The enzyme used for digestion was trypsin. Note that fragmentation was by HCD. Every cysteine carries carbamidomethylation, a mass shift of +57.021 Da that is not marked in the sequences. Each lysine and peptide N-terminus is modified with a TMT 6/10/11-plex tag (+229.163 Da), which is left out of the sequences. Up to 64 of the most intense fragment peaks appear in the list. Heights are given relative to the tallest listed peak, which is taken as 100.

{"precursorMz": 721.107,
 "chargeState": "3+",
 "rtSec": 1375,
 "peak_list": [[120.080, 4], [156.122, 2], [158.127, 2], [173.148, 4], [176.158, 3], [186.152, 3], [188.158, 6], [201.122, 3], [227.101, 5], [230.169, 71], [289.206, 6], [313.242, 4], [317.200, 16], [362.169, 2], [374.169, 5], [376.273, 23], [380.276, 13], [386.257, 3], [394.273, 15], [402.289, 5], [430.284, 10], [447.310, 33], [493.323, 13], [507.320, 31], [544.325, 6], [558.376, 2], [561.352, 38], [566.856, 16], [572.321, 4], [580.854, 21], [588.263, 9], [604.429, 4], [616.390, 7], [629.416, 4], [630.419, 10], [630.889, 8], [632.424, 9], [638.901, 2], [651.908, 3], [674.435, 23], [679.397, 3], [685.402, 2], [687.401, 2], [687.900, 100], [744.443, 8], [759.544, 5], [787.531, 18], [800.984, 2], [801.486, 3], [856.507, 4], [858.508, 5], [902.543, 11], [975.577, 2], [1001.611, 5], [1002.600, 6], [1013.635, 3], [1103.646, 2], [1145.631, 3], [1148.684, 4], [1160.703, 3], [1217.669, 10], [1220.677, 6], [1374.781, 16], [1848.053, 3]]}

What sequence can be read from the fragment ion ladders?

Charge 3+ and m/z 721.107 put the neutral mass of the precursor at 2160.299 Da.

We read the y series from the C-terminus, starting from water plus a proton (19.018):
y1 376.273: +357.255 = K(+229.16)
y2 447.310: +71.037 = A
y3 561.352: +114.042 = N
y4 674.435: +113.083 = L/I
y6 902.543: +228.108 = a gap consistent with D + L/I, or E + V, or M + P
y7 1001.611: +99.068 = V
y8 1148.684: +147.073 = F
Final y -> MH+: 1012.62 = a gap (residues unknown)

b series from the N-terminal end, starting value H+ (1.007):
b1 317.200: +316.193 = S with the terminal +229.16
b2 430.284: +113.084 = L/I
b(n) 1013.635: +583.351 = a gap (residues unknown)
b(n) 1160.703: +147.068 = F

These steps get as far as SL<583.351>FV<228.108>LNAK, leaving the gaps open. Any L could be I.

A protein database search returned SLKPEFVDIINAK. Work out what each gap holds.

- K[TMT6plex]PE: calculated 583.353, observed 583.351
- DI: calculated 228.111, observed 228.108
Its calculated mass is 2160.313 Da, and the precursor gives 2160.299.

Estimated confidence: 0.99
Labelled peaks:
mz,ion
376.273,y1
447.310,y2
561.352,y3
674.435,y4
902.543,y6
1001.611,y7
1148.684,y8
317.200,b1
430.284,b2
394.273,b3(2+)
1013.635,b5
507.320,b5(2+)
1160.703,b6
580.854,b6(2+)
687.900,b8(2+)
744.443,b9(2+)
800.984,b10(2+)
544.325,y3-17
289.206,a1
402.289,a2
759.544,a3
227.101,PE internal
362.169,FVD internal
374.169,PEF internal
588.263,PEFVD internal
120.080,imm. F
230.169,tag ion
801.486,b10(2+)+i